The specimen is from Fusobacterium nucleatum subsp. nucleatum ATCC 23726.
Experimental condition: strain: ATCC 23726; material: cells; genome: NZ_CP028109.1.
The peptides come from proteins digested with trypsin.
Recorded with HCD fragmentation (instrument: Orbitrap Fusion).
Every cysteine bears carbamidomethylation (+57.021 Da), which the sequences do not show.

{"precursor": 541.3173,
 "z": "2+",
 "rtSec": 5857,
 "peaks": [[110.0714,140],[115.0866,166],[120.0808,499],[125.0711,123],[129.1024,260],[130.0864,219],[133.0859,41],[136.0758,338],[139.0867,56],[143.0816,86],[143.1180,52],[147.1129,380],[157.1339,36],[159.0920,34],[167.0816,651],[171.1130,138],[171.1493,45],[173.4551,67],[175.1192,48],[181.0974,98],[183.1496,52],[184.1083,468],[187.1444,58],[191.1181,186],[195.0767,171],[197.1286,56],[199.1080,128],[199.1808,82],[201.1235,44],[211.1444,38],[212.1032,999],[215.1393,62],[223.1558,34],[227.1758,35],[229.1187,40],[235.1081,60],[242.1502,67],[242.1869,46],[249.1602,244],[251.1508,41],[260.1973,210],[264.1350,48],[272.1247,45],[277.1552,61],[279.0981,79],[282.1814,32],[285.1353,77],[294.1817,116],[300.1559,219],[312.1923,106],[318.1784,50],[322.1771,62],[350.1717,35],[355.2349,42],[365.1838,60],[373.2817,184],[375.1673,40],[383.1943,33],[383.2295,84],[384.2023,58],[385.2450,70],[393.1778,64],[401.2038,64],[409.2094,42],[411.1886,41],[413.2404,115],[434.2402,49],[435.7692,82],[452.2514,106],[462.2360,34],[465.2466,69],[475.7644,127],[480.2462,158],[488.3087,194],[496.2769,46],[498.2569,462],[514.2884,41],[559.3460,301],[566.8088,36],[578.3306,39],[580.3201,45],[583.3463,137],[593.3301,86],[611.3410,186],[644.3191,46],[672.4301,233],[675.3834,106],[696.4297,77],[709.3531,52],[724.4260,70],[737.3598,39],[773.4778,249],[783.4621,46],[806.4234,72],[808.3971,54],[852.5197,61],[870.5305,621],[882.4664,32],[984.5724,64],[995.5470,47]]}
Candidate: PNPTLADLLK
Probability: 99%
Close rivals: none
Modifications: none
Monoisotopic mass: 1080.6179 Da
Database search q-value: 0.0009
Organism: Fusobacterium nucleatum
Precursor neutral mass: 1080.620 Da
Residues whose order the peaks leave open: none
Ion assignments:
129.1024 y1-H2O+
130.0864 y1-NH3+
147.1129 y1+
184.1083 a2+
195.0767 b2-NH3+
212.1032 b2+
242.1869 y2-H2O+
260.1973 y2+
294.1817 int(PTL-H2O)
300.1559 int(LAD)
312.1923 int(PTL)
373.2817 y3+
383.2295 int(PTLA)
393.1778 b4-NH3+
401.2038 int(TLAD)
413.2404 int(LADL)
435.7692 y8++
488.3087 y4+
498.2569 int(PTLAD)
559.3460 y5+
611.3410 int(PTLADL)
672.4301 y6+
709.3531 b7+
773.4778 y7+
852.5197 y8-H2O+
870.5305 y8+
984.5724 y9+